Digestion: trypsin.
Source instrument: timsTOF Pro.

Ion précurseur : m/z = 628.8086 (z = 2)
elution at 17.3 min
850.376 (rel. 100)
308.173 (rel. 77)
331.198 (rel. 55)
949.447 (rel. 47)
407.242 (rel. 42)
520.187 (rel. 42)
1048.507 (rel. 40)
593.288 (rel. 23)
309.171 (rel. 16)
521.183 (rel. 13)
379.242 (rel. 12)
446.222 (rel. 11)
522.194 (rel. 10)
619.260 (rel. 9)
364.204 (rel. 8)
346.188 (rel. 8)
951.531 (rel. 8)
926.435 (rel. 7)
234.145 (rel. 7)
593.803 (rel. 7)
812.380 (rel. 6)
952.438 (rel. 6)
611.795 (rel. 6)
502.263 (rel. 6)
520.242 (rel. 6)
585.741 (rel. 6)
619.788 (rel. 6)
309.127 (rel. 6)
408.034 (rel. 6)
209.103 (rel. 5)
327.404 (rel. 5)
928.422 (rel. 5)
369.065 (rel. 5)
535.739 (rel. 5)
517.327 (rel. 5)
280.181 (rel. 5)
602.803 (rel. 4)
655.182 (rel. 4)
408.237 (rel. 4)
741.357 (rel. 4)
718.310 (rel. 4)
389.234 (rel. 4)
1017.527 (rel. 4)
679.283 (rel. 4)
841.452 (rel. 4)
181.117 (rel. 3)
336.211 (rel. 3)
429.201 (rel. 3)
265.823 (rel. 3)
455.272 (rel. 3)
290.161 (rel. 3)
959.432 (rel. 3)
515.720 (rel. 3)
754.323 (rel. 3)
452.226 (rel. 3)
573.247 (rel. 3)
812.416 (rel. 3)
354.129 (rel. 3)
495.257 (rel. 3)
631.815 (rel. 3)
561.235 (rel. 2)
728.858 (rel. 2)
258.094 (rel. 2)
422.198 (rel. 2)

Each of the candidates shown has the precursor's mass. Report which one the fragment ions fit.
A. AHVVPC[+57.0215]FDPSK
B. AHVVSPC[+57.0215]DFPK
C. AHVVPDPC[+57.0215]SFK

It's A: AHVVPC[+57.0215]FDPSK. How many b and y ions does each candidate match? 11 for A, 7 for B and 7 for C.

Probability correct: 99%
Ions assigned: 209.10 is b(2), 234.15 is y(2), 258.09 is int(PC[+57.0215]), 280.18 is a(3), 290.16 is b(3)-H2O, 308.17 is b(3), 331.20 is y(3), 389.23 is b(4)-H2O, 407.24 is b(4), 429.20 is y(4)-NH3, 446.22 is y(4), 520.19 is int(PC[+57.0215]FD), 593.29 is y(5), 850.38 is y(7), 926.44 is b(8), 949.45 is y(8), 1048.51 is y(9)